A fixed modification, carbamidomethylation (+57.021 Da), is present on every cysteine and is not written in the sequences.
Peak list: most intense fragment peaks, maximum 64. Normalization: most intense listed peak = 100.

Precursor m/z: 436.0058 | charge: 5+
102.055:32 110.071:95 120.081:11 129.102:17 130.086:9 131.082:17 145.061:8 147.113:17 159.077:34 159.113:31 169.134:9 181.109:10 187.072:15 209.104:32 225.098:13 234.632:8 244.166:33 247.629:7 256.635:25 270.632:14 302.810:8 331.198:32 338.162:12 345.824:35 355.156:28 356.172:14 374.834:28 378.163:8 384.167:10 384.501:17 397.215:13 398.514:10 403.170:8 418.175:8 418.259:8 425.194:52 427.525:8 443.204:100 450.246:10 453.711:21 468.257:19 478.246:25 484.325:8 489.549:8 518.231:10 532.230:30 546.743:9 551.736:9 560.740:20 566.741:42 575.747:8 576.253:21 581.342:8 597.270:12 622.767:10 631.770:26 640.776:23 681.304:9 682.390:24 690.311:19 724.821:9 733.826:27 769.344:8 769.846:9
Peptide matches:
1. HAFSPVASVESASGETLHSPK + a calcium ion in place of two protons (+37.947 Da) (site open) 0.90
Species: Mus musculus
Precursor neutral mass: 2174.993 Da
Peak annotations: 102.055 [imm. E], 110.071 [imm. H], 120.081 [imm. F], 129.102 [y1-H2O], 130.086 [y1-NH3], 131.082 [int. AS-CO], 145.061 [int. SG], 147.113 [y1], 159.077 [int. AS], 181.109 [a2], 187.072 [int. GE], 209.104 [b2], 225.098 [int. HS], 234.632 [y4²⁺], 244.166 [y2], 270.632 [b5²⁺], 331.198 [y3], 338.162 [b3-H2O], 356.172 [b3], 397.215 [y7-H2O²⁺], 425.194 [b4-H2O], 427.525 [y12³⁺], 443.204 [b4], 450.246 [y4-H2O], 468.257 [y4], 478.246 [y9²⁺], 489.549 [y14³⁺], 532.230 [b10²⁺], 566.741 [b11-H2O²⁺], 575.747 [b11²⁺], 581.342 [y5], 631.770 [y12-H2O²⁺], 640.776 [y12²⁺], 681.304 [y13-H2O²⁺], 682.390 [y6], 690.311 [y13²⁺], 724.821 [y14-H2O²⁺], 733.826 [y14²⁺], 769.344 [y15²⁺], 769.846 [y15²⁺ iso1]

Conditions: Species sampled: Mus musculus. Conditions of this sample: material: blood plasma. Protease: trypsin. Fragmentation method: HCD.